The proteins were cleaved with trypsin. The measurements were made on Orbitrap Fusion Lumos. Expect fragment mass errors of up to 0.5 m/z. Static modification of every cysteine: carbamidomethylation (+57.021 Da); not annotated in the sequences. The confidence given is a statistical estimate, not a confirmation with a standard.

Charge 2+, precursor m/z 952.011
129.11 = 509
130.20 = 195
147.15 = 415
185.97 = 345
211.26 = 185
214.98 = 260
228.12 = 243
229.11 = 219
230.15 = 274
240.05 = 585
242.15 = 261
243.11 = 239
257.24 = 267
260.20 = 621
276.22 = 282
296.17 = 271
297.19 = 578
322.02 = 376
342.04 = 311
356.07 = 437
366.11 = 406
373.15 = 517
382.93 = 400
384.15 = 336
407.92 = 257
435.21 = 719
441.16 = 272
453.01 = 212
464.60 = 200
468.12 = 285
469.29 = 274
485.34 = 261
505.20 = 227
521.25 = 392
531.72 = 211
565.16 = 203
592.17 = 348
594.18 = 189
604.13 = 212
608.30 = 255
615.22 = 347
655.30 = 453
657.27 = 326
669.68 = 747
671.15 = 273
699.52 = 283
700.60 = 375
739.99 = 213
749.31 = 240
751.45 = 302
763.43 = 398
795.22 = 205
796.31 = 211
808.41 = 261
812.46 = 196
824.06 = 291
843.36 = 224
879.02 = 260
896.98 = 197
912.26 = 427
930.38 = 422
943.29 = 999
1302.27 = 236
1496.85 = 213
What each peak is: 129.11 y1-18; 147.15 y1; 240.05 b2-17; 242.15 y2-18; 257.24 b2; 260.20 y2; 296.17 b3-18; 373.15 y3; 382.93 b4-18; 468.12 y4-18; 608.30 y11(2+); 615.22 y5; 671.15 b7-17; 699.52 y13-18(2+); 795.22 y15(2+); 824.06 y16(2+); 879.02 b17(2+) or y17-18(2+)
ID: QQGSSLSGSKDNVELILK, firm
Modifications: none; Chemical formula: C80H139N23O30; Calculated monoisotopic mass: 1902.0058 Da; Matched intensity: 29%; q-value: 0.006